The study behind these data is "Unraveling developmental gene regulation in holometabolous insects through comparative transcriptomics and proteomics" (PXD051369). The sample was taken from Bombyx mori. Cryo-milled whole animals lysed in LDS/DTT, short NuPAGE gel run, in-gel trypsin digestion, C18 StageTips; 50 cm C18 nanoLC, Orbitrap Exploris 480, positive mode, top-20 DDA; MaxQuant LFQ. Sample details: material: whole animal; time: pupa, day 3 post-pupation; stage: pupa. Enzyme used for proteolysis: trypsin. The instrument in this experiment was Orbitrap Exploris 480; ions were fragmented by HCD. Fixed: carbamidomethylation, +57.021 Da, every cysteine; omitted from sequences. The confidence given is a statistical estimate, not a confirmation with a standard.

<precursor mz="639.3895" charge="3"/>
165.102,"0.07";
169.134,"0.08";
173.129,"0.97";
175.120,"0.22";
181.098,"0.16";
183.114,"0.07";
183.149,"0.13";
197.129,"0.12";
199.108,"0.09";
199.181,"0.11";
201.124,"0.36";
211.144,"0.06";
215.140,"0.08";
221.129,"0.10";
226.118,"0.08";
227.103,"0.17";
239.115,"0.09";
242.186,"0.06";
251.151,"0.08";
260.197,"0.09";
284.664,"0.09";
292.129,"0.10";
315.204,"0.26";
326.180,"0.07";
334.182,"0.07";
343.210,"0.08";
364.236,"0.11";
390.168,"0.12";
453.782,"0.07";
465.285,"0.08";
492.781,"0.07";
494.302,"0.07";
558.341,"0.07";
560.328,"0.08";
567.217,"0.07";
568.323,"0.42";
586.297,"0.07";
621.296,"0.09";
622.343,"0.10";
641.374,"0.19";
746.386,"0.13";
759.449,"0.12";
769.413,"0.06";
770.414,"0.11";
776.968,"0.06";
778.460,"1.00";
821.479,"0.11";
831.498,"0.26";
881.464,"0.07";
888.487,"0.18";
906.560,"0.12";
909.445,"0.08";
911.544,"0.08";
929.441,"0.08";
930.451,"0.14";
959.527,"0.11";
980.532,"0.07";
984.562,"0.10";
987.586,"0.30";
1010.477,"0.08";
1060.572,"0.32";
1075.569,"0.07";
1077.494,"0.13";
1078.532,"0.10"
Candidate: ILHTIVYAVKPLPQPAR [near certain, 99%]
Chemical formula: C91H150N24O21
Error: +3.1 ppm
Backbone bonds with an ion: 8 of 16
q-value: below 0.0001
Protein: Microsomal glutathione S-transferase 1 (A0A8R2QXR5)
Protein positions: 108-124
Organism: Bombyx mori
Measured neutral mass: 1915.147 Da
Interpreted peaks: 175.12 (y1), 199.18 (a2), 284.66 (y5 2+), 326.18 (y3-NH3), 343.21 (y3), 364.24 (b3), 453.78 (y8 2+), 465.29 (b4), 568.32 (y5), 776.97 (y14 2+), 778.46 (y7), 906.56 (y8), 911.54 (b8)